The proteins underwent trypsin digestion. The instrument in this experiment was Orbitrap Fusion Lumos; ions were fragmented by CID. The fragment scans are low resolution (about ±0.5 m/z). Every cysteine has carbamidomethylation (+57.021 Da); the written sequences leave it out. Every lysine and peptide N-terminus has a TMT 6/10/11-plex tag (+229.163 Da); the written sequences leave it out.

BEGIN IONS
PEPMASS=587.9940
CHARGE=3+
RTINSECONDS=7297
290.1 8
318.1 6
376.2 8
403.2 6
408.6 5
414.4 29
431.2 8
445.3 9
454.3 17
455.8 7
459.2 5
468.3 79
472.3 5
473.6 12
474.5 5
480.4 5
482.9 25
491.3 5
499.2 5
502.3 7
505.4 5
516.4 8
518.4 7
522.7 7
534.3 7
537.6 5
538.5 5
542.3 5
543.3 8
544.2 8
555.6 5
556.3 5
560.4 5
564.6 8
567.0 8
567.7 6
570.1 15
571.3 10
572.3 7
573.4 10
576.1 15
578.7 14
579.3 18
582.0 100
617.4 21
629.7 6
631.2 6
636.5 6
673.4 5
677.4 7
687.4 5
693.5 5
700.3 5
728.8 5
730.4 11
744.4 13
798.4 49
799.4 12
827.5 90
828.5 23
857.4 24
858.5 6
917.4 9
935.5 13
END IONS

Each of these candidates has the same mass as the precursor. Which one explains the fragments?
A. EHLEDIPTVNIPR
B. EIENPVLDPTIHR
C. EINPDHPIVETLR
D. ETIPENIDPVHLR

EINPDHPIVETLR (C). Match counts for b and y ions: 1 for A, 1 for B, 13 for C and 2 for D.

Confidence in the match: firm
Labelled peaks: 414.4 (y7(2+)), 454.3 (b2-H2O), 468.3 (b6(2+)), 472.3 (b2), 482.9 (y8(2+)), 518.4 (y4), 573.4 (b8(2+)), 582.0 (precursor-H2O(3+)), 617.4 (y5), 687.4 (b10(2+)), 730.4 (y6), 798.4 (b5), 799.4 (b5 13C), 827.5 (y7), 828.5 (y7 13C), 917.4 (b6-H2O), 935.5 (b6)